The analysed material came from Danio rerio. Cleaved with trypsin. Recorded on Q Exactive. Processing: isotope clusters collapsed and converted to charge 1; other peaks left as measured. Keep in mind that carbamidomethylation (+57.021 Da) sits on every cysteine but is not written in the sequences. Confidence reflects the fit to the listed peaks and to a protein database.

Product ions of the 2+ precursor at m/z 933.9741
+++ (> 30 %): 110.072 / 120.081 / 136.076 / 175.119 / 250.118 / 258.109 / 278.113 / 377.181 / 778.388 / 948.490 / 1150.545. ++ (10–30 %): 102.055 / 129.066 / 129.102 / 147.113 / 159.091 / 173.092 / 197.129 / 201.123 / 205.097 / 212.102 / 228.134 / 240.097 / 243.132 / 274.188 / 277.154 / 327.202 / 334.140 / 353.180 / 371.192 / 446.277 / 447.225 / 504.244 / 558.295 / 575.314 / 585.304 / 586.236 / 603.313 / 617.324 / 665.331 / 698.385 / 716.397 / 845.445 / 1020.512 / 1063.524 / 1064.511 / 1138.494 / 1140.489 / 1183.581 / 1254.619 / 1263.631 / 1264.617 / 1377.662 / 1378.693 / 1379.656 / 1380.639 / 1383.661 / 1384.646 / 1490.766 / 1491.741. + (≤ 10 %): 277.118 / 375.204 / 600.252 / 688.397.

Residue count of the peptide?
The peptide is 17 residues long.

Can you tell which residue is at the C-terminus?
R, that is, arginine.

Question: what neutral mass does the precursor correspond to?
1865.934 Da [(m/z − 1.00728) × 2].

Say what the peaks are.
175.119 (y1+ +R); 274.188 (y2+ +V); 778.388 (y7+); 948.490 (y9+ +GI); 1063.524 (y10+ +D); 1150.545 (y11+ +S); 1263.631 (y12+ +I); 1377.662 (y13+ +N); 1490.766 (y14+ +L); 278.113 (b2+ +NY); 377.181 (b3+ +V); 250.118 (a2+); 201.123 (int IS); 205.097 (int FG); 228.134 (int LN); 327.202 (int VLN); 334.140 (int FGE); 102.055 (Imm-E); 120.081 (Imm-F); 136.076 (Imm-Y)

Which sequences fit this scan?
NYVLNISDGIGNFGEVR - firm, 99%

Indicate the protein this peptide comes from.
Transporter (slc6a9, Q4FIV6), residues 202 to 218.